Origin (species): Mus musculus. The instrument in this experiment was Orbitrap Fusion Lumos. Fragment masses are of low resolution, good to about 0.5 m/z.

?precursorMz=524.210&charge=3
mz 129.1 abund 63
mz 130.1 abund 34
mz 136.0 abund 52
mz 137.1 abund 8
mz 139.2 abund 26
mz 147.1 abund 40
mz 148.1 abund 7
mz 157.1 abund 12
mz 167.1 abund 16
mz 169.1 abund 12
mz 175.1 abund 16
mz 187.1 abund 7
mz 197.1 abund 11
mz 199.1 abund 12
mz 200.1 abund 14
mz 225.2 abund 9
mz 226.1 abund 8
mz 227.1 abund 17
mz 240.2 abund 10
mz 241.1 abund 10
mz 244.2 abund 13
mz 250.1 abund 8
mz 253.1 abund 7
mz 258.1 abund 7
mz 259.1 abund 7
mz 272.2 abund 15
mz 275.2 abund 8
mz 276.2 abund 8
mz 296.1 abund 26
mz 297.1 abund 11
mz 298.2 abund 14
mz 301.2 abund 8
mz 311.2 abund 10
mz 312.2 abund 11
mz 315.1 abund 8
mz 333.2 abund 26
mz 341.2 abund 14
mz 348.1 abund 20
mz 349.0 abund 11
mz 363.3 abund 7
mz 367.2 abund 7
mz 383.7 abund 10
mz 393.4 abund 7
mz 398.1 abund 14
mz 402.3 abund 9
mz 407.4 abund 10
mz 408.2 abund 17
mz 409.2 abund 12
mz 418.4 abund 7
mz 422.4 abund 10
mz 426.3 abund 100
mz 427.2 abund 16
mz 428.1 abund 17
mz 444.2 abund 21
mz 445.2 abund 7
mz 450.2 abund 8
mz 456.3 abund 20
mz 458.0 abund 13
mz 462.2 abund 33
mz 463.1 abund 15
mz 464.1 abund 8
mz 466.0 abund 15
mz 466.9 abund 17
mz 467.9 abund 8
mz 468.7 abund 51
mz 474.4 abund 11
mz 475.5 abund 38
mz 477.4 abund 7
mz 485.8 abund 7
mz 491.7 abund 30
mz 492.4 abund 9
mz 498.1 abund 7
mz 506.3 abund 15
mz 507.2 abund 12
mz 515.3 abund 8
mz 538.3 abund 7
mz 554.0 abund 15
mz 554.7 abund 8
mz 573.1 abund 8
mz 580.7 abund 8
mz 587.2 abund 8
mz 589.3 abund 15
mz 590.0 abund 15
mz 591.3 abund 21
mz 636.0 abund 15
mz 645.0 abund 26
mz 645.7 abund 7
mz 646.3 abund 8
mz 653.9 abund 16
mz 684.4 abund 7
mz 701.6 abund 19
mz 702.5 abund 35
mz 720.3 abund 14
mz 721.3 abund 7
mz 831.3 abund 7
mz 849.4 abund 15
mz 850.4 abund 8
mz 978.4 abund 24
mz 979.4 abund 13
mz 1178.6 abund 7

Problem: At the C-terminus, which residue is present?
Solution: Residue: lysine (K).

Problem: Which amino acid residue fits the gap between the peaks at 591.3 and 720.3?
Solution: Gap of 129.0 observed, consistent with residue mass 129.0 for glutamate (E).

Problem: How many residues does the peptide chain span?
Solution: 13 residues long.

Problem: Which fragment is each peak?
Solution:
mz,ion
147.1,y1 +K
333.2,y3 +GE
462.2,y4 +E
591.3,y5 +E
720.3,y6 +E
849.4,y7 +E
978.4,y8 +E
554.0,y9++ +K
589.3,y10++ +A
653.9,y11++ +E
702.5,y12++ +P
468.7,y12+++
426.3,b7++
129.1,y1-H2O
258.1,y2-H2O
315.1,y3-H2O
444.2,y4-H2O
367.2,b4-H3PO4
506.3,b9-H3PO4++
167.1,b2-H3PO4 or y3++
296.1,b3-H3PO4 or y5++
491.7,p-H3PO4+++
721.3,y6 iso1
850.4,y7 iso1
979.4,y8 iso1

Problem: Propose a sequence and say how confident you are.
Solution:
* S(ph)PEAKEEEEEGEK: very strong